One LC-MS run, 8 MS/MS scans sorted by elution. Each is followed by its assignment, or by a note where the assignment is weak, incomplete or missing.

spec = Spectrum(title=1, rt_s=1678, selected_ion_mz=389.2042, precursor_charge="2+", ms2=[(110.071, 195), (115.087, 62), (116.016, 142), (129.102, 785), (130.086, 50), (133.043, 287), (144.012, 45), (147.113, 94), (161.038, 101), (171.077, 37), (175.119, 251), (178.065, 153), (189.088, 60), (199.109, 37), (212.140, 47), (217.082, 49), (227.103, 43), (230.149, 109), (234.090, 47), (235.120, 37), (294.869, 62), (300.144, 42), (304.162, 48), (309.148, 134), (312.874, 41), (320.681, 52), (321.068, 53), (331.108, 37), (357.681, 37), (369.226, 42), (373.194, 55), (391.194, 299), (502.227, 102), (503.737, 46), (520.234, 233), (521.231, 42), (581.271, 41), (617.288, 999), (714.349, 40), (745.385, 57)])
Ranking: not identified

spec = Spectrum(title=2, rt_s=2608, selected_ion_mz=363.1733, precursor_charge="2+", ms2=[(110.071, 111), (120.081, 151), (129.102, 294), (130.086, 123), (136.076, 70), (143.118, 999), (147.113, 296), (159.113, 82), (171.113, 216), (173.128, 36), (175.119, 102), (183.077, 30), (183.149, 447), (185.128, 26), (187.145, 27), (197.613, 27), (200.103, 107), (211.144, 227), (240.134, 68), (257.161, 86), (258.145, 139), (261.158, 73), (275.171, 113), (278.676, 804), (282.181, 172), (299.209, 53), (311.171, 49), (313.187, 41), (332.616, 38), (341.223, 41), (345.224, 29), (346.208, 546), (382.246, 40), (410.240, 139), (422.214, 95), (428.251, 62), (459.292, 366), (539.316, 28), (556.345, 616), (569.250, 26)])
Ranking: unknown

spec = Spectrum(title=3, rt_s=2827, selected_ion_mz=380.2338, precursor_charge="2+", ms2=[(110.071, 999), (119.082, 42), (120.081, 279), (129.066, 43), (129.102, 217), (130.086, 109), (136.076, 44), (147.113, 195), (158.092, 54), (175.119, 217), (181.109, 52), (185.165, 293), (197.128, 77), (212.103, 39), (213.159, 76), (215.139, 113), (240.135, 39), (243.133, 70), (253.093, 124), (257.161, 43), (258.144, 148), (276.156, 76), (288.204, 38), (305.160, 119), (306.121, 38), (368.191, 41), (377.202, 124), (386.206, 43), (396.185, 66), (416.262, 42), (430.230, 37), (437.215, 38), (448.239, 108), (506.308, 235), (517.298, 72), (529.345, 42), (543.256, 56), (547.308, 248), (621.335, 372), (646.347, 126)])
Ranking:
1. LVVATEK, probability 0.90
Modified residues: none
Precursor mass error: -1.0 ppm
Share of listed intensity explained: 31%
Labelled peaks: 185.165 a2, 547.308 y5, 129.102 y1-H2O, 147.113 y1, 258.144 y2-H2O, 377.202 y3, 130.086 y1-NH3, 448.239 y4, 276.156 y2, 213.159 b2, 430.230 y4-H2O

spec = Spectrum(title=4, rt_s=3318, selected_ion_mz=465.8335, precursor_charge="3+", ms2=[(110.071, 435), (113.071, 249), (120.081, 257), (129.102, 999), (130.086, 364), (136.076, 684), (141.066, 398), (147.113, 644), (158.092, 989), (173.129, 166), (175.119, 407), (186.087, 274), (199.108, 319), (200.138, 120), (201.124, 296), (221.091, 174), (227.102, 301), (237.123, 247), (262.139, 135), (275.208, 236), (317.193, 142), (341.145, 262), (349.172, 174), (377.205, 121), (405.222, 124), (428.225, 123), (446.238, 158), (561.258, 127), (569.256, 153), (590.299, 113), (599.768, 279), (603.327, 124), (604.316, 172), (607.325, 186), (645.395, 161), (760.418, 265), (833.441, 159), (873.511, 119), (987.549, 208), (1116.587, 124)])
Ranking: unknown

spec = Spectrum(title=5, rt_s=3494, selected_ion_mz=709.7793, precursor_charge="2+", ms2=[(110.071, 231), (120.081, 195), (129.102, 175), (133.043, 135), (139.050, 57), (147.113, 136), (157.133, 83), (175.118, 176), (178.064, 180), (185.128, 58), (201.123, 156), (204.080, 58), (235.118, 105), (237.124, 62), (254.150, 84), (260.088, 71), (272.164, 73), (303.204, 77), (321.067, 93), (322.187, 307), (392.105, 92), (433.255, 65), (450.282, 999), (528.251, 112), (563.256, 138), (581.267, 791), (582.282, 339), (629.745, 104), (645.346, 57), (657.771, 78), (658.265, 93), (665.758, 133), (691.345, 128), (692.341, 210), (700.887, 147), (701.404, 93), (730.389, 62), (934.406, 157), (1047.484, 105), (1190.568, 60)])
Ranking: unknown

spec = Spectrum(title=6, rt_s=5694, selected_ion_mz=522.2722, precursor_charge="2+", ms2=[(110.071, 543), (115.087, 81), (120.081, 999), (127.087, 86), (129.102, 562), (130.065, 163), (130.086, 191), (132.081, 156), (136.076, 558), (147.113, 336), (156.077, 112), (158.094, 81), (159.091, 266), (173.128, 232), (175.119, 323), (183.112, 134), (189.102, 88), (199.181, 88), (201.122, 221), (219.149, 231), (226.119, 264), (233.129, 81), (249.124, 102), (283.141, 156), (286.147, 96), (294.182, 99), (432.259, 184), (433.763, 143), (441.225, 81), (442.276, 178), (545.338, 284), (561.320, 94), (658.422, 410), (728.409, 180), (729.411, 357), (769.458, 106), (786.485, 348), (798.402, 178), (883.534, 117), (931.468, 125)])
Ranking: no peptide assigned

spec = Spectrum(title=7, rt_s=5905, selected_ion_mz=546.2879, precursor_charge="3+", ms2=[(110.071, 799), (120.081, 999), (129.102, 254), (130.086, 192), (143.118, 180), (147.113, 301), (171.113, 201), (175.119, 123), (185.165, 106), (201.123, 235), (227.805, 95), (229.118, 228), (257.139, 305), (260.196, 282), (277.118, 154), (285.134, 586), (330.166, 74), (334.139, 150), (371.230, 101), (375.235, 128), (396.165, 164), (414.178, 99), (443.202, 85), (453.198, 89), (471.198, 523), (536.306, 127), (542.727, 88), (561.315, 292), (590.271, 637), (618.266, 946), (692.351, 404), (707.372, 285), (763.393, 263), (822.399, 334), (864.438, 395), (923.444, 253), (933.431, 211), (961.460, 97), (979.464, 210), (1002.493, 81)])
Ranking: unknown

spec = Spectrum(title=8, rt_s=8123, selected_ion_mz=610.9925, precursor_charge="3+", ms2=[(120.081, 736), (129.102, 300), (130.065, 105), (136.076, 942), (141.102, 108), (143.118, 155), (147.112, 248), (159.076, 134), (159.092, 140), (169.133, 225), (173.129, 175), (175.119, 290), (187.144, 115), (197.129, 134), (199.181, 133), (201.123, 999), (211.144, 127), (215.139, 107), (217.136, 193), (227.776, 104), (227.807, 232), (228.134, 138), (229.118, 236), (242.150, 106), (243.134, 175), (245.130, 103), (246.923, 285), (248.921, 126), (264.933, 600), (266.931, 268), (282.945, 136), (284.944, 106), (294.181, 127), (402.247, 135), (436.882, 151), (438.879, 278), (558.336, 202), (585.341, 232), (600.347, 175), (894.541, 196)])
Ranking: unknown

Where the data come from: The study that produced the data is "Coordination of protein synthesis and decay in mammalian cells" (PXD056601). The sample originates from Mus musculus. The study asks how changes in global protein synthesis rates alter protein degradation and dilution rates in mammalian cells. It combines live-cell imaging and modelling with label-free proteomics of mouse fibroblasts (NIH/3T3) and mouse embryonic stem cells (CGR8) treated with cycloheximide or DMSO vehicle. Protein digestion was performed with trypsin. Recorded with HCD fragmentation (instrument: Orbitrap Exploris 480).